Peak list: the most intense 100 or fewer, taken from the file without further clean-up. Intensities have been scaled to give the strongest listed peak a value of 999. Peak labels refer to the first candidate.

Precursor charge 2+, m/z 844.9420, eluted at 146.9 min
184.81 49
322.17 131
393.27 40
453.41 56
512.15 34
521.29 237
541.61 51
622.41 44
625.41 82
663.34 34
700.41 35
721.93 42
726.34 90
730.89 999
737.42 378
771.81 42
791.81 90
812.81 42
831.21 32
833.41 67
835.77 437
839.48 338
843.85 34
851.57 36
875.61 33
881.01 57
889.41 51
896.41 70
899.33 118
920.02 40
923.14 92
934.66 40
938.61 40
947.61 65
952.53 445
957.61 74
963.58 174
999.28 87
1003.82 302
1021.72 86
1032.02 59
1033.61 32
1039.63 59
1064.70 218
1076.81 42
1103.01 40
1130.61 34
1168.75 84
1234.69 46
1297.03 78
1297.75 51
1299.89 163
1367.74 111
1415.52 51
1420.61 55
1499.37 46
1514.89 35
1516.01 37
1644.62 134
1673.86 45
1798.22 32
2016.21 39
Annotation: y2 = 322.17 | y3 = 393.27 | y4 = 521.29 | y6 = 737.42 | y8 = 963.58 | y9 = 1064.70 | y11 = 1234.69 | y13^2+ = 730.89 | b5 = 512.15 | b6 = 625.41 | b7 = 726.34 | b8 = 839.48 | b9 = 952.53 | b10 = 1039.63 | b11 = 1168.75 | b13 = 1367.74 | b14 = 1514.89 | y7-NH3 = 833.41 | y13-H2O^2+ = 721.93 | b9-H2O = 934.66 | b10-H2O = 1021.72 | precursor-H2O^2+ = 835.77 | b14 isotope = 1516.01
Putative peptide: IDPEGLTLLSEQAFR (secure, 99%)
Molecular formula: C75H121N19O25
Calculated monoisotopic mass: 1687.8781 Da
Mass error: -5.1 ppm
Bond coverage: 12 of 14
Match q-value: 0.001
Source protein: Fumarate hydratase class I (fumA, A0A975BU05)
Residues: 40-54
Residues whose order the peaks leave open: I1-D2, P3-E4

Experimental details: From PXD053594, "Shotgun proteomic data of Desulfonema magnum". Source organism: Desulfonema magnum str. Montpellier. Experimental condition: material: cells; medium: succinate; extract: whole-cell lysate, in-solution tryptic digest (shotgun). The digest was prepared with trypsin. Mass spectrometer: Bruker Daltonics amaZon series. MS2 resolution: low (0.5 m/z tolerance).